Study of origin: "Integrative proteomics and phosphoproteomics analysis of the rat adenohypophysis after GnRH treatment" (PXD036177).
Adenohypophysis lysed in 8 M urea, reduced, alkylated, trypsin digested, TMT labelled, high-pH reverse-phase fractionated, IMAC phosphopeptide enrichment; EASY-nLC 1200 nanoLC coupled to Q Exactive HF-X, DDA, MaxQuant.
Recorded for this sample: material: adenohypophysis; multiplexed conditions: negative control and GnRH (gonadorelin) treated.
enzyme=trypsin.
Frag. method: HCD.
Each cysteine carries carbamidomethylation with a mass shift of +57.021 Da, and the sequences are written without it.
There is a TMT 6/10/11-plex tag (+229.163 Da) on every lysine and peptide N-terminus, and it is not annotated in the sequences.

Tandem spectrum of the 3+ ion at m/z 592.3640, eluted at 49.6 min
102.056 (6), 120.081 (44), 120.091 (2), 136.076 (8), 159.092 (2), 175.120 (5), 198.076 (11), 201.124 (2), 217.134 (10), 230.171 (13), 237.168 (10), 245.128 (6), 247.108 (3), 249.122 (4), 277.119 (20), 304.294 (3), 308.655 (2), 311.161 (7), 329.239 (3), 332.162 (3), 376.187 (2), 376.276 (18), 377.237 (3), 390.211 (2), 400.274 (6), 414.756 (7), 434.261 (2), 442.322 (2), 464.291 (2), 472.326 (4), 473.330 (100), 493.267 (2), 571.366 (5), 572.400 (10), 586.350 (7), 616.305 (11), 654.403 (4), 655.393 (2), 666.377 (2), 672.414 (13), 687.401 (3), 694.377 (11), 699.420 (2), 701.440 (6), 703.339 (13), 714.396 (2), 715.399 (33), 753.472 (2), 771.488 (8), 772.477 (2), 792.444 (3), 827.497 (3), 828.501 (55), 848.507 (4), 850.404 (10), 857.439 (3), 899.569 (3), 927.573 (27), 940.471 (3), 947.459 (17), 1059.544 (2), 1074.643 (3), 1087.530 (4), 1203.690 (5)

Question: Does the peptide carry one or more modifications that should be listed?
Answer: No, there is none to report.

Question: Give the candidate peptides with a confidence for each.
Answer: VLETVGVFEVPK (0.99)

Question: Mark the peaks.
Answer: 473.330 y(2); 828.501 b(6); 120.081 immonium F; 927.573 b(7); 277.119 internal FE; 376.276 y(1); 230.171 tag ion; 672.414 b(4); 237.168 y(2)(2+); 572.400 y(3); 771.488 b(5); 102.056 immonium E; 701.440 y(4); 1203.690 b(9); 571.366 b(3); 654.403 b(4)-H2O; 848.507 y(5); 249.122 internal FE-CO; 1074.643 b(8); 329.239 b(1); 753.472 b(5)-H2O; 442.322 b(2); 201.124 internal TV; 376.187 internal VFE
Likely interfering peptide: GIWELPFSPENTR, 3+, precursor 592.32. Ions: 175.120 y(1); 390.211 y(3); 400.274 b(2); 616.305 y(5); 703.339 y(6); 715.399 b(4); 850.404 y(7); 947.459 y(8)